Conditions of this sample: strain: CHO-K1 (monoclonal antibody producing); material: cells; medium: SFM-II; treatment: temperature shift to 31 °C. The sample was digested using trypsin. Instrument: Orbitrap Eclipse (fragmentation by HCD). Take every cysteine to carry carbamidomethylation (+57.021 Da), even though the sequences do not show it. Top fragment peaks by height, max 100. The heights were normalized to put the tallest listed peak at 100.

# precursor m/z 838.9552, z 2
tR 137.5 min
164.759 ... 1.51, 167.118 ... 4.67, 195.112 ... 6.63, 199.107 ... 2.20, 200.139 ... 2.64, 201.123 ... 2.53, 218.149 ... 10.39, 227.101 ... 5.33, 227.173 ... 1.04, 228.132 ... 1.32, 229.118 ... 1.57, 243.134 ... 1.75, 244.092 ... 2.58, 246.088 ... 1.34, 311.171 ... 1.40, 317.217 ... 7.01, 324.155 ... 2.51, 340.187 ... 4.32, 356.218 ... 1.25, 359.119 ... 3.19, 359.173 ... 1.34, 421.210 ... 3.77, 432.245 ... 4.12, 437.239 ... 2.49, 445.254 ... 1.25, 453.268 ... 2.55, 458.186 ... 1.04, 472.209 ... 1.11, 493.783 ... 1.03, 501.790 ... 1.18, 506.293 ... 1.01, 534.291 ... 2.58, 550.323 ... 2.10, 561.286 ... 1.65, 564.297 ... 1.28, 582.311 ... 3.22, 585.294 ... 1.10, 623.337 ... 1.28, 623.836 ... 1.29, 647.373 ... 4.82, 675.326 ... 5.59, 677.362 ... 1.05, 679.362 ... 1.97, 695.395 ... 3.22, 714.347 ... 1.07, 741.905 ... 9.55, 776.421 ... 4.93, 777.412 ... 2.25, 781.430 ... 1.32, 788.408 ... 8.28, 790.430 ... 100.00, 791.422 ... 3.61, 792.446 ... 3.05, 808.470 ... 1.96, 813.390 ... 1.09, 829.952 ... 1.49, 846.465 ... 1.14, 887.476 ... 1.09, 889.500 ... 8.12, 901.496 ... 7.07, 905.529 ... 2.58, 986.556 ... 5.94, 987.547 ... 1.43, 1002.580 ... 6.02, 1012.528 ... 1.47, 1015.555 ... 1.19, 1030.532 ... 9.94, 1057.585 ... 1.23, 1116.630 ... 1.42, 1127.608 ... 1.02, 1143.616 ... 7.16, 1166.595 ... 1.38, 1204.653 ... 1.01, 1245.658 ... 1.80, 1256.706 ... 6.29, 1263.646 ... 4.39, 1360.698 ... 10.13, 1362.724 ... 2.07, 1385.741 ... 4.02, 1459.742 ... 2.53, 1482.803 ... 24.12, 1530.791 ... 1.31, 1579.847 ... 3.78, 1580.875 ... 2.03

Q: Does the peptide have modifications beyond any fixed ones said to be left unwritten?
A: The answer is no.

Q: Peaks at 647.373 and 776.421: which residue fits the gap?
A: It works out to 129.048, which fits glutamate (E) (residue mass 129.043).

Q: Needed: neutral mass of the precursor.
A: Evaluating 2 × (m/z − 1.00728) gives 1675.896 Da.

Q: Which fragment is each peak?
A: 218.149: y2+ +AK; 317.217: y3+ +V; 432.245: y4+ +D; 561.286: y5+ +E; 675.326: y6+ +N; 788.408: y7+ +I; 901.496: y8+ +I; 1030.532: y9+ +E; 1143.616: y10+ +L; 1256.706: y11+ +L; 1385.741: y12+ +E; 1482.803: y13+ +P; 741.905: y13++; 1579.847: y14+ +P; 790.430: y14++; 195.112: b2+ +PP; 421.210: b4+ +PE; 534.291: b5+ +L; 647.373: b6+ +L; 776.421: b7+ +E; 889.500: b8+ +I; 1002.580: b9+ +I; 1116.630: b10+ +N; 1245.658: b11+ +E; 1360.698: b12+ +D; 1459.742: b13+ +V; 1530.791: b14+ +A; 200.139: y2-H2O+; 201.123: y2-NH3+; 1012.528: y9-H2O+; 781.430: y14-H2O++; 167.118: a2+; 506.293: a5+; 829.952: precursor-H2O++; 199.107: int PE-CO; 227.101: int PE; 227.173: int LL; 228.132: int IN; 243.134: int EL; 244.092: int NE; 324.155: int PPE; 340.187: int PEL; 356.218: int ELL; 359.119: int NED; 437.239: int PPEL; 453.268: int PELL; 458.186: int NEDV; 550.323: int PPELL; 582.311: int PELLE; 679.362: int PPELLE; 695.395: int PELLEI

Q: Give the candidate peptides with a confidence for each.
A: PPPELLEIINEDVAK
Confidence: almost certain